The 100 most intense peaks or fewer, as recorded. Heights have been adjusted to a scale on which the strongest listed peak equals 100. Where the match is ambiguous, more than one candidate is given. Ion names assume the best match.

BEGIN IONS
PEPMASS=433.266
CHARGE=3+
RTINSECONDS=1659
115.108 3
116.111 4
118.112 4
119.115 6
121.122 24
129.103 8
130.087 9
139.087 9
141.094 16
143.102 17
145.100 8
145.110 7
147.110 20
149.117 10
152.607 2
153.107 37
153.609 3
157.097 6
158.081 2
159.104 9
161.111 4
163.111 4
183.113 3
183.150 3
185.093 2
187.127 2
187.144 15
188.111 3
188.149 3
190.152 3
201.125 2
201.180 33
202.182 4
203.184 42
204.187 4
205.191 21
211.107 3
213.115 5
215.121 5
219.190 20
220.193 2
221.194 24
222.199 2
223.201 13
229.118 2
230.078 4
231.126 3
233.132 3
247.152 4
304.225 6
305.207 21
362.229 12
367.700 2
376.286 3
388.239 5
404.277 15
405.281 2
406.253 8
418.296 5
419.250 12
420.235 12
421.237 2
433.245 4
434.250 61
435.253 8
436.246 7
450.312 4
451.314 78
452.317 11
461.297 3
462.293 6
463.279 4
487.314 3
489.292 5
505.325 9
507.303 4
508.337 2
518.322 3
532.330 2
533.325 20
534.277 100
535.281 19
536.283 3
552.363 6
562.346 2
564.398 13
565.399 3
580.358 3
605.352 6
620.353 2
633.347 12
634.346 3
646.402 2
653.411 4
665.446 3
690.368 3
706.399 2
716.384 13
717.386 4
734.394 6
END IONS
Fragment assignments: 534.28: b3 | 451.31: y1 | 121.12: reporter | 535.28: b3 iso1 | 564.40: y2 | 716.38: b5-H2O | 362.23: b1 | 633.35: b4 | 419.25: b2 | 452.32: y1 iso1 | 605.35: a4 | 119.12: reporter | 734.39: b5 | 717.39: b5-H2O iso1 | 116.11: reporter | 118.11: reporter | 536.28: b3 iso2 | 115.11: reporter | 665.45: y3 | 634.35: b4 iso1 | 565.40: y2 iso1 | 706.40: a5
Proposed sequence: [iTRAQ8plex]-GGDVTLK[iTRAQ8plex] (99%)
Molecular formula: C43[13C]14H100N14[15N]2O17
Calculated monoisotopic mass: 1296.7863 Da
Cleavages seen: 6 of 6
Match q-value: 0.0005
Neutral mass: 1296.776 Da

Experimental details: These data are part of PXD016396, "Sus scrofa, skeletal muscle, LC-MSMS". Material from Sus scrofa domesticus was analysed. Digestion of the proteins employed trypsin. Fragmentation: HCD; instrument: Orbitrap Fusion.